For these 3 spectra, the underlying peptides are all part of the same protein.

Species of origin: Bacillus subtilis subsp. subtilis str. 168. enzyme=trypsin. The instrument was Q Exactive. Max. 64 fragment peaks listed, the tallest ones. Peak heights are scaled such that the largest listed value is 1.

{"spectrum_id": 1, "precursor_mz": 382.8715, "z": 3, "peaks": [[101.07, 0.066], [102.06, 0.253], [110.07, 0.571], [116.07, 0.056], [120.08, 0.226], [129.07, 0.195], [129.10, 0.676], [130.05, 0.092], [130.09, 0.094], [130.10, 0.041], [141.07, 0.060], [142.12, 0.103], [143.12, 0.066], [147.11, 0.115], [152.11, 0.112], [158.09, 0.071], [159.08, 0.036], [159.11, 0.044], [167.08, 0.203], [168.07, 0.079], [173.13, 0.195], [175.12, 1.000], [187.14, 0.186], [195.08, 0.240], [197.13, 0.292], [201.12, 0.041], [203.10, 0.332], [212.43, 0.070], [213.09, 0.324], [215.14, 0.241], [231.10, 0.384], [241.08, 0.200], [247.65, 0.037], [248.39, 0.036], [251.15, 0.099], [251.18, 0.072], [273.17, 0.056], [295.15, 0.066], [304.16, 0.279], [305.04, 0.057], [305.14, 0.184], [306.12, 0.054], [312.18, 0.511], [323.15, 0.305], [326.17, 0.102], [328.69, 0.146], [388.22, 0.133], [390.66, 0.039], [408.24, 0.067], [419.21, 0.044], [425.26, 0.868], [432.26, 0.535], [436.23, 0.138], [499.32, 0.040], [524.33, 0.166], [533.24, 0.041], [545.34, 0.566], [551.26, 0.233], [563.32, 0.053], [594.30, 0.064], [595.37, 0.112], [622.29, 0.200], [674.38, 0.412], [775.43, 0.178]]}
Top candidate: EELTEIKER
Estimated confidence: near certain, 99%
Assigned peaks: y1 (175.12), y4 (545.34), y3 (432.26), y5 (674.38), a2 (231.10), y2 (304.16), a1 (102.06), b2-H2O (241.08), y6 (775.43), y5-H2O++ (328.69), y6++ (388.22), y1-NH3 (158.09), y4++ (273.17)

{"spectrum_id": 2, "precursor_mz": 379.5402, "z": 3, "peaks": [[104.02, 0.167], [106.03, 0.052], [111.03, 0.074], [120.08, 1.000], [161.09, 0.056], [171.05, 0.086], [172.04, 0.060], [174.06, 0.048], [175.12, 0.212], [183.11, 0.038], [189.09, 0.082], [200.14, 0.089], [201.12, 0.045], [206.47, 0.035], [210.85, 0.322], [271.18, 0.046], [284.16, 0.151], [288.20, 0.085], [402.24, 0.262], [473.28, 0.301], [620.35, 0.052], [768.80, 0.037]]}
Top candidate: TSLSQFANIR
Estimated confidence: near certain, 99%
Assigned peaks: immonium F (120.08), y4 (473.28), y3 (402.24), y1 (175.12), b3-H2O (284.16), y2 (288.20), b2 (189.09), a2 (161.09), y5 (620.35), y2-NH3 (271.18), int SL (201.12), int SL-H2O (183.11)

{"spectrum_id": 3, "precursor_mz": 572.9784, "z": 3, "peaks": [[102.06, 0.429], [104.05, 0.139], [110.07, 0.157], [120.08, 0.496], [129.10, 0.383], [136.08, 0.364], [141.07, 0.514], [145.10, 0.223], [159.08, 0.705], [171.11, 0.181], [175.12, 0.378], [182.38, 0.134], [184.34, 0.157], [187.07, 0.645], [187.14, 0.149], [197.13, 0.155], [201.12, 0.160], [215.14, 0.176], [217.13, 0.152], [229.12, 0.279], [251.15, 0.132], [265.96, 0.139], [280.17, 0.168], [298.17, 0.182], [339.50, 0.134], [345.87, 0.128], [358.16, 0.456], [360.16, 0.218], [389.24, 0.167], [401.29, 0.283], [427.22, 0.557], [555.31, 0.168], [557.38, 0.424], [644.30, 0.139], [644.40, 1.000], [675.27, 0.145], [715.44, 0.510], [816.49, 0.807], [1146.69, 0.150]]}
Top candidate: GEEDLMIITASGVLIR
Estimated confidence: near certain, 99%
Assigned peaks: y6 (644.40), y8 (816.49), a2 (159.08), b2 (187.07), y7 (715.44), int EDL (358.16), immonium E (102.06), y5 (557.38), y1 (175.12), y3 (401.29), int DL (229.12), int DLM (360.16), int IT (215.14), int DL-CO (201.12), int IT-H2O (197.13), int IT-CO (187.14), b6 (675.27), immonium M (104.05)

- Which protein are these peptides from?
  DNA gyrase subunit A (gyrA, P05653).

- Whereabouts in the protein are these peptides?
  EELTEIKER (470-478), TSLSQFANIR (625-634), GEEDLMIITASGVLIR (758-773).

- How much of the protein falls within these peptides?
  35 of its 821 residues (4%).